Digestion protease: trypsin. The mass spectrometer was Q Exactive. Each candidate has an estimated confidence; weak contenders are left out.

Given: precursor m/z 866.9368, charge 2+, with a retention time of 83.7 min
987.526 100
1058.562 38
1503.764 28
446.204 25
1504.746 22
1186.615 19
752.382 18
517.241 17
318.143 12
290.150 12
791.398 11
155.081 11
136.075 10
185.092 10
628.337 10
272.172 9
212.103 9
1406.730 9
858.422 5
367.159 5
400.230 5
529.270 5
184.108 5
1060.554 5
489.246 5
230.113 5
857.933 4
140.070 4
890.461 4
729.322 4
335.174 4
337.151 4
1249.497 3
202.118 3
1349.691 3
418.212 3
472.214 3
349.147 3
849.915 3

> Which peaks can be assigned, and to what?
y2 272.172; y3 400.230; y4 529.270; y5 628.337; y6 791.398; y7 890.461; y8 987.526; y9 1058.562; y10 1186.615; y11 1349.691; y12 1406.730; y13 1503.764; y13(2+) 752.382; b2 230.113; b2-H2O 212.103; b4-NH3 367.159; b7-NH3 729.322; a2 202.118; p-H2O(2+) 857.933; p-NH3(2+) 858.422; internal-PG 155.081; internal-PGY 318.143; internal-GYQ 349.147; internal-PGYQ 446.204; internal-PGYQA 517.241; imm Y 136.075

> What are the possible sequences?
1. QTPGYQAPVYVEQPR | 99%